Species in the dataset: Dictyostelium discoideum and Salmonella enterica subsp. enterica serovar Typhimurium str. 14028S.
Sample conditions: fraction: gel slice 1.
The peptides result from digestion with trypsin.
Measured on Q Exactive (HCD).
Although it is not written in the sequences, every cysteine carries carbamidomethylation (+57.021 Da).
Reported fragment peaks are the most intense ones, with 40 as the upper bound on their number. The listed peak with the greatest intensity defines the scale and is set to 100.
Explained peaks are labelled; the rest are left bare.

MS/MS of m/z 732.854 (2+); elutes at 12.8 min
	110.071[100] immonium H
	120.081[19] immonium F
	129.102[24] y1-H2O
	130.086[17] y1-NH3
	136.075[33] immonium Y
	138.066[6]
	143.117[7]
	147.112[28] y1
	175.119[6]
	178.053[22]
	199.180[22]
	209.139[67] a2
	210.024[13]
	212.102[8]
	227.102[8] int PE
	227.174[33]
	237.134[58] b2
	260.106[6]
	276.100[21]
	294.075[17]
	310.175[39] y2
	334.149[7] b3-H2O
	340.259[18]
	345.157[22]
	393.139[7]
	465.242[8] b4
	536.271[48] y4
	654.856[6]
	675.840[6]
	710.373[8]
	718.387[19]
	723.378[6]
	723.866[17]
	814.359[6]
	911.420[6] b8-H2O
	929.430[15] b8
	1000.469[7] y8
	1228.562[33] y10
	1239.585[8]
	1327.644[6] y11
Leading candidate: HVDLSETFPEYK (prob. 99%)
Formula: C67H97N15O22 | Monoisotopic mass: 1463.6933 Da | Matched intensity: 65% | Backbone bonds with an ion: 6 of 11 | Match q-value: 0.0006 | Protein's organism: Dictyostelium discoideum | Observed mass: 1463.693 Da